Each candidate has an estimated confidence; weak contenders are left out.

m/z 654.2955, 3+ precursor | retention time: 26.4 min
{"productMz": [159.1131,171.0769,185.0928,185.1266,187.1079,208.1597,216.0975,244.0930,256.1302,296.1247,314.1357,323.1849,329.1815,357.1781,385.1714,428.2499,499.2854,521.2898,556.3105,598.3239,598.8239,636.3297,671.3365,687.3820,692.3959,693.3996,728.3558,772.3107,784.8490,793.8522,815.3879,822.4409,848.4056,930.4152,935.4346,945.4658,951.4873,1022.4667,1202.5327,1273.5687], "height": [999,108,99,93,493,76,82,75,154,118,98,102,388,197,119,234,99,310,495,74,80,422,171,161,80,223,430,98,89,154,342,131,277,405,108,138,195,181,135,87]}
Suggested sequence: SVSTPSEAGSQDSGDGAVGSR(+10)
Estimated probability: 0.99
Mods: a heavy SILAC label on R21; Calculated monoisotopic mass: 1959.8645 Da; Precursor mass error: +0.1 ppm; Explained intensity: 67%; Bond coverage: 13 of 20; From protein: Cytoplasmic dynein 1 intermediate chain 2 (DYNC1I2, Q13409); Measured neutral mass: 1959.865 Da
Peak assignments:
- a2, 159.1131
- y6, 556.3105
- b2, 187.1079
- y8, 728.3558
- y10, 930.4152
- y3, 329.1815
- y9, 815.3879
- y4, 428.2499
- b4-H2O, 357.1781
- y7, 671.3365
- y17^2, 793.8522
- b3-H2O, 256.1302
- y13, 1202.5327
- internal PSEA, 385.1714
- internal PSE-H2O, 296.1247
- y5, 499.2854
- internal PS, 185.0928
- internal PSE, 314.1357
- y1, 185.1266
- y17-H2O^2, 784.8490
- y14, 1273.5687
- internal SQ, 216.0975
- internal QD, 244.0930

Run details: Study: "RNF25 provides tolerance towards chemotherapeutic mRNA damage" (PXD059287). The sample is from Homo sapiens. The proteins had been digested by trypsin. Instrument: Q Exactive Plus; fragmentation: HCD.